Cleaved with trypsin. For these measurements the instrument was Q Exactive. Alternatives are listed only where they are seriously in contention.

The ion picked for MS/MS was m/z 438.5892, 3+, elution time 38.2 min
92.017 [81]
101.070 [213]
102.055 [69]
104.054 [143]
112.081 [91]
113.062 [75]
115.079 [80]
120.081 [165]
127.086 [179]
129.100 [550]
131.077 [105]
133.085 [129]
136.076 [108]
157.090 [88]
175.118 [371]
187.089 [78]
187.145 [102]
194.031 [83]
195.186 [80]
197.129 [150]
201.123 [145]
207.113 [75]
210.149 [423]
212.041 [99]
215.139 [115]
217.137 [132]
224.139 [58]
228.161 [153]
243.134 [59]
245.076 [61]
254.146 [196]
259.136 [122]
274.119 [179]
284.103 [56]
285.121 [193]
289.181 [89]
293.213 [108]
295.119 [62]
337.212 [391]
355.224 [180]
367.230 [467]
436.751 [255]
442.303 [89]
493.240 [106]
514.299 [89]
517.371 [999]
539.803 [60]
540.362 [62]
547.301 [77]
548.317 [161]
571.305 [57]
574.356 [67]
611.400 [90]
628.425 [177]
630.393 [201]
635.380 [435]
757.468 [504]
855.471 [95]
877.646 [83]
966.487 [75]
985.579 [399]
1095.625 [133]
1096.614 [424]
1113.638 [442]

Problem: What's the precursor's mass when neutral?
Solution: The value is 1312.746 Da, the product of (m/z − 1.00728) and 3.

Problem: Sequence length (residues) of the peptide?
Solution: Peptide length = 11 residues.

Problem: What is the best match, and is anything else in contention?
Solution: SLQLDEALIRR, probability 0.99

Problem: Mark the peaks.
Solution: {"imm Q": 101.07, "imm E": 102.06, "y(1)": 175.12, "b(2)": 201.12, "y(7)++": 436.75, "y(4)-NH3": 540.36, "y(9)-H2O++": 548.32, "y(5)-NH3": 611.40, "y(5)": 628.43, "y(6)": 757.47, "y(7)-NH3": 855.47, "y(8)": 985.58, "y(9)-H2O": 1095.63, "y(9)-NH3": 1096.61, "y(9)": 1113.64}